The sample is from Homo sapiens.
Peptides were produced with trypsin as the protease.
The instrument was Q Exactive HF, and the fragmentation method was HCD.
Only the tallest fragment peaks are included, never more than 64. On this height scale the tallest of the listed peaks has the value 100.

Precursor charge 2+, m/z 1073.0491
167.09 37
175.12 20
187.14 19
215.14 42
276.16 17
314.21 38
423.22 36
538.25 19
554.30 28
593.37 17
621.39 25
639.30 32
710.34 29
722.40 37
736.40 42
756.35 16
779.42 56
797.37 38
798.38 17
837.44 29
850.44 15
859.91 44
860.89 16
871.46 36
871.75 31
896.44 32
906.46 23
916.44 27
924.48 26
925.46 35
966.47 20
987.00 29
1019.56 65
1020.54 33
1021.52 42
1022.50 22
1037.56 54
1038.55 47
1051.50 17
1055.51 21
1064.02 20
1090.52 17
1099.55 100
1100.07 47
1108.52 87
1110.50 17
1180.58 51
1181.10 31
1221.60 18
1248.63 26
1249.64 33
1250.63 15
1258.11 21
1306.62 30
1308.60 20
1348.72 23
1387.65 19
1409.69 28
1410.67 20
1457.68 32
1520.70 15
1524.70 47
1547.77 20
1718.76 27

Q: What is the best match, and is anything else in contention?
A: TIVLH[Carbamidomethyl]DTSLPDVSATDFEK, probability 0.90

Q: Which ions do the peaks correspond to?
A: y2 276.16, y3 423.22, y4 538.25, y5 639.30, y6 710.34, y7 797.37, y8 896.44, y10 1108.52, y11 1221.60, y13 1409.69, y14 1524.70, y15 1718.76, y15++ 859.91, y16++ 916.44, y18++ 1022.50, b2 215.14, b3 314.21, b6 736.40, b7 837.44, b8 924.48, b9 1037.56, b11 1249.64, b12 1348.72, y10-H2O 1090.52, b8-H2O 906.46, b9-H2O 1019.56, a2 187.14, precursor-H2O++ 1064.02

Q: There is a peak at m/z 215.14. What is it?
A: The peak at m/z 215.14 is the ion b2, which here means the first 2 residues (TI), charge 1+.

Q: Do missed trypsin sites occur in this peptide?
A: No.

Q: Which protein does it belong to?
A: Ketohexokinase (KHK, P50053), residues 109 to 127.

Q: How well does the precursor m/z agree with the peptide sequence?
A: The theoretical m/z is 1073.0391, which gives an error of +9.3 ppm.